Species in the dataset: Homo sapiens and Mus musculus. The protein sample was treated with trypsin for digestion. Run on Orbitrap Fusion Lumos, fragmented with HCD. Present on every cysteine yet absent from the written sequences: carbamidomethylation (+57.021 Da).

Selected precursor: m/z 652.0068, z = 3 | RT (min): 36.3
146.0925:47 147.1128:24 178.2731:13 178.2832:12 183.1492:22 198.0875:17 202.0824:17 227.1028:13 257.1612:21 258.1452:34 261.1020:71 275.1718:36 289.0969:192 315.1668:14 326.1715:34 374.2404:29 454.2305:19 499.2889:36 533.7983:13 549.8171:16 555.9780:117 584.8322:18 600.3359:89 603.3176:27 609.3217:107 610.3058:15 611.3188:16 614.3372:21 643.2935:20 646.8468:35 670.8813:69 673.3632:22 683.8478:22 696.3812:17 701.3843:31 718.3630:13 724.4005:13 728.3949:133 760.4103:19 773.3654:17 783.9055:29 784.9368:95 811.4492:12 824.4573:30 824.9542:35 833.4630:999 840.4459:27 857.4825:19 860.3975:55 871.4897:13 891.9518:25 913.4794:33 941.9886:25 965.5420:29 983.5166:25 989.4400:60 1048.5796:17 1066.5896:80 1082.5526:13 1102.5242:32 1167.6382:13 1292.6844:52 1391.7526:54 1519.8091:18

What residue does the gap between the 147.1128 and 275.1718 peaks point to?
They sit 128.0590 apart, and that matches glutamine (Q) (residue mass 128.0586).

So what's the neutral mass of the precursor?
Take the m/z, subtract 1.00728, multiply what remains by 3, and you get 1952.999 Da.

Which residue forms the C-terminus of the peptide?
Residue: lysine (K).

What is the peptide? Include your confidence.
1. AGCPLDLERAGLTPEVQK: 0.99

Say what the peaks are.
833.4630 = y(15)^2; 289.0969 = b(3); 728.3949 = y(13)^2; 555.9780 = y(15)^3; 609.3217 = y(16)^3; 784.9368 = y(14)^2; 600.3359 = y(5); 261.1020 = a(3); 670.8813 = y(12)^2; 275.1718 = y(2); 824.9542 = y(15)-NH3^2; 258.1452 = y(2)-NH3; 326.1715 = internal PLD; 913.4794 = y(16)^2; 701.3843 = y(6); 824.4573 = y(15)-H2O^2; 374.2404 = y(3); 941.9886 = y(17)^2; 147.1128 = y(1); 257.1612 = y(2)-H2O; 614.3372 = y(11)^2; 454.2305 = internal PEVQ; 549.8171 = y(10)^2; 724.4005 = internal PLDLER; 871.4897 = y(8); 227.1028 = internal PE
Probably co-isolated: NSLESYAFNMK, charge 2, m/z 652.30; its peaks: 202.0824 = b(2); 315.1668 = b(3); 610.3058 = y(5); 773.3654 = y(6); 860.3975 = y(7); 989.4400 = y(8); 1102.5242 = y(9)